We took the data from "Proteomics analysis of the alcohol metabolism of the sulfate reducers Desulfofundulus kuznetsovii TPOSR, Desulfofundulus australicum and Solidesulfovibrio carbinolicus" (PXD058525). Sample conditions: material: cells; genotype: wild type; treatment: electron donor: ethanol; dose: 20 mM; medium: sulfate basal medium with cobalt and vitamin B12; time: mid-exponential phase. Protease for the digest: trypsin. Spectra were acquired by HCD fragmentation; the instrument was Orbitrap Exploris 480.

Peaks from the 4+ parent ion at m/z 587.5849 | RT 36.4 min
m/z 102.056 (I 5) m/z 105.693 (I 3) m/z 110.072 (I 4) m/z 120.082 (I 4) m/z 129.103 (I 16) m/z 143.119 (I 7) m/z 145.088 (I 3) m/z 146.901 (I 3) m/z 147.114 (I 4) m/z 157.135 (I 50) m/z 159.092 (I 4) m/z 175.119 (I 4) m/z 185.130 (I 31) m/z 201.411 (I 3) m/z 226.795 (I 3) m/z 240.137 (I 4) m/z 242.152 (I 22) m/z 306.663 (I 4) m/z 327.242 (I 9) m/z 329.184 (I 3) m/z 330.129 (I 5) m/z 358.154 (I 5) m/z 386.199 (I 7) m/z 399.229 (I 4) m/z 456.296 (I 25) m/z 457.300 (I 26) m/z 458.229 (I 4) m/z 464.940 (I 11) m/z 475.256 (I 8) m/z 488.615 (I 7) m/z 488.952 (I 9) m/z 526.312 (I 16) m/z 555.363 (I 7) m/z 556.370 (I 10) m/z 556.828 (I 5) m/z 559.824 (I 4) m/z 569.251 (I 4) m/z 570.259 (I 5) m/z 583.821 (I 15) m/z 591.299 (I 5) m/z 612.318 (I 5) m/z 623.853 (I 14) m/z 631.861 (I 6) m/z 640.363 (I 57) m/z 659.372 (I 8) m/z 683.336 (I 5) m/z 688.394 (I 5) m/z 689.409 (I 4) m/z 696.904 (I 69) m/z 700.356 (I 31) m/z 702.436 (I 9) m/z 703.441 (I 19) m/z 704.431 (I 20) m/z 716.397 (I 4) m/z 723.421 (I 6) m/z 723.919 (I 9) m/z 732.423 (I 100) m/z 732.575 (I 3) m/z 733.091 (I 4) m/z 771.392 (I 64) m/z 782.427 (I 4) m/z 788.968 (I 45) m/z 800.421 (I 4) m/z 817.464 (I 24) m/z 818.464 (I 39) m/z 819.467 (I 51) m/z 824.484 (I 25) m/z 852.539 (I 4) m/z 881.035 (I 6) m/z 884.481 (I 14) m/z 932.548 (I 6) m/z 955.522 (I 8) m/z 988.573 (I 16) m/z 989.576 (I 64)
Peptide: KEAEELALALLERVGIHEQAK [0.99]
PTMs: none
Formula: C103H175N29O33
Theoretical neutral mass: 2346.2907 Da
Precursor mass error: +8.4 ppm
Intensity explained: 52%
Cleavages seen: 13 of 20
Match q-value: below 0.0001
Residues whose order the peaks leave open: K1-A3, E12-V14, G15-I16, E18-A20
Fragment ions:
E immonium	102.06
H immonium	110.07
y1-H2O	129.10
y1	147.11
b2-H2O	240.14
y5++	306.66
b3	329.18
EAE internal	330.13
b7++	386.20
b4	458.23
y12+++	464.94
y4	475.26
y13+++	488.62
y13+++ isotope	488.95
y14+++	526.31
b5-H2O	569.25
y10++	583.82
y5	612.32
y11-NH3++	631.86
y11++	640.36
b6-NH3	683.34
y12-NH3++	688.39
y12++	696.90
b6	700.36
y13-H2O++	723.42
y13-NH3++	723.92
y13++	732.42
b7	771.39
y7	782.43
y14++	788.97
y15++	824.48
y16++	881.04
b8	884.48
b9	955.52
Probable second peptide in the scan: ALGLDFVPLAR (2+, m/z 586.35): y1 175.12, b2 185.13, b3 242.15, y4 456.30, y5 555.36, y6 702.44, b7 716.40, y7 817.46